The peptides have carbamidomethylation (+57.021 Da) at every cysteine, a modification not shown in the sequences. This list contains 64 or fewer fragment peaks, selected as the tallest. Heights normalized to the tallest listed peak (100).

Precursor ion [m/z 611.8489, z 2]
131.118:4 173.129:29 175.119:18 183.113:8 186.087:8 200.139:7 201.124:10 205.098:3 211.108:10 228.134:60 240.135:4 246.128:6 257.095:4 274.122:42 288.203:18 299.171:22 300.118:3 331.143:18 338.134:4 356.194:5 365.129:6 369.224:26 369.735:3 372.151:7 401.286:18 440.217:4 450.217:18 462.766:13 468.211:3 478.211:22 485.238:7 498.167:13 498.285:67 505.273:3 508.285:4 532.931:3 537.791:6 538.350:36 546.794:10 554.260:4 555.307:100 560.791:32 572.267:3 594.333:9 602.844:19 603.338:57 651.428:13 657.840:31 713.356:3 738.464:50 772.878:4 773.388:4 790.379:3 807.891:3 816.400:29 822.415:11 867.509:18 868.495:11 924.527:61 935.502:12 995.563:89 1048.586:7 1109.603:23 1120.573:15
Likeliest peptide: INAGESIHIIR, confident, 99%
Elemental formula: C53H91N17O16
Calculated monoisotopic mass: 1221.6830 Da
Precursor neutral mass: 1221.683 Da
Order not shown by the fragments: none
Peak identities: {"173.129": "internal-SI-28", "175.119": "y1", "183.113": "internal-SI-18", "186.087": "internal-NA", "200.139": "a2", "201.124": "internal-SI", "211.108": "b2-17", "228.134": "b2", "288.203": "y2", "299.171": "b3", "356.194": "b4", "369.735": "y6^2", "372.151": "internal-NAGE", "401.286": "y3", "462.766": "y8^2", "468.211": "b5-17", "485.238": "b5", "498.285": "y9^2", "538.350": "y4", "546.794": "y10-17^2", "554.260": "b6-18", "555.307": "y10^2", "572.267": "b6", "602.844": "precursor-18^2", "603.338": "precursor-17^2", "651.428": "y5", "738.464": "y6", "822.415": "b8", "867.509": "y7", "924.527": "y8", "935.502": "b9", "995.563": "y9", "1048.586": "b10", "1109.603": "y10"}

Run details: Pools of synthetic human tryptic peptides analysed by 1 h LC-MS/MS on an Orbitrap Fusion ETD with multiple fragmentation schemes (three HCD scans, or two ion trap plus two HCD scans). Recorded for this sample: run type: standard. Fragmentation: HCD. The sample consists of synthetic peptides.